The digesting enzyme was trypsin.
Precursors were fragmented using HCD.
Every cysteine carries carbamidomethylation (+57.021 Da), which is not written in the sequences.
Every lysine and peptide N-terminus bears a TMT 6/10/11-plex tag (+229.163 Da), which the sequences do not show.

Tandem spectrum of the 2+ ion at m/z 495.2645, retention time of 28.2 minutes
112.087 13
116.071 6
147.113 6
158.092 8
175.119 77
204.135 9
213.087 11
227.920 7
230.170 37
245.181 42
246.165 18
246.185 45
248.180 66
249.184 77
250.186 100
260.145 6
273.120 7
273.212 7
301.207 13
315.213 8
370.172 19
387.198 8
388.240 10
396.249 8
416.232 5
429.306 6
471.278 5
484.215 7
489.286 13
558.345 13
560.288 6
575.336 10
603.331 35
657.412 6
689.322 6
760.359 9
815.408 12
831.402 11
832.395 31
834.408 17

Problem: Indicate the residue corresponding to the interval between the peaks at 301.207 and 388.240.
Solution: The residue matching the gap of 87.033 is serine (S), residue mass 87.032.

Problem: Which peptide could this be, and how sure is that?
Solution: ASTNPDR
Match confidence: strong

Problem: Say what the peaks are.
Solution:
* 175.119 = y1 +R
* 387.198 = y3 +PD
* 689.322 = y6 +STN
* 301.207 = b1 +A
* 388.240 = b2 +S
* 489.286 = b3 +T
* 603.331 = b4 +N
* 815.408 = b6 +PD
* 158.092 = y1-NH3
* 273.120 = y2-NH3
* 370.172 = y3-NH3
* 484.215 = y4-NH3
* 471.278 = b3-H2O
* 273.212 = a1
* 575.336 = a4
* 112.087 = Imm-R-NH3
* 230.170 = cleaved tag

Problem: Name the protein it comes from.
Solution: Nucleolar GTP-binding protein 2 (GNL2, Q13823), residues 17 to 23.

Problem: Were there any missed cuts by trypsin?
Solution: No missed sites.

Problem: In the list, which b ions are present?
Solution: b1, b2, b3, b4 and b6.

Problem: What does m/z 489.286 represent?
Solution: The identity of the m/z 489.286 peak is b3: the first 3 residues (AST), charge 1+.